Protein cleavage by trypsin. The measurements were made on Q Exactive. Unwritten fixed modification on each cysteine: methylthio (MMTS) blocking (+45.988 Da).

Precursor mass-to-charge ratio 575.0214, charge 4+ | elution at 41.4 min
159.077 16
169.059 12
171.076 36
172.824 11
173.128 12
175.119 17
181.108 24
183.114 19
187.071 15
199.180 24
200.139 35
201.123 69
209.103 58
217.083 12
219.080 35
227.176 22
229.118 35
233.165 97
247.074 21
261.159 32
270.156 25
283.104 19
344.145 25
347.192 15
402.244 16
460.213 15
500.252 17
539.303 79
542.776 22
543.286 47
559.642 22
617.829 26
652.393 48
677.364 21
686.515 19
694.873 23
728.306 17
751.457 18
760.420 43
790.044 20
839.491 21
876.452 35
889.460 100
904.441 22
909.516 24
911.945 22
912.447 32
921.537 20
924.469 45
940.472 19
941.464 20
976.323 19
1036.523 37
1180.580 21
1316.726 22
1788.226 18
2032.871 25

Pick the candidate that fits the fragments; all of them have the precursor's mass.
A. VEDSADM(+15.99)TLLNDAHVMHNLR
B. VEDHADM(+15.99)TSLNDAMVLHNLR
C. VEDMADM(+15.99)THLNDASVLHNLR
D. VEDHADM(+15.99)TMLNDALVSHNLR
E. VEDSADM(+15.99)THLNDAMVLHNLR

Final answer: C, VEDMADM(+15.99)THLNDASVLHNLR.

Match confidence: 90%
Alternative assignments: VEDM(+15.99)ADMTHLNDASVLHNLR (prob. 5%)
Fragment annotation (best match): 175.119 y1, 201.123 a2, 229.118 b2, 270.156 y4^2+, 344.145 b3, 402.244 y3, 539.303 y4, 617.829 y11-NH3^2+, 652.393 y5, 694.873 y12^2+, 751.457 y6, 911.945 y16^2+, 912.447 y16^2+ M+1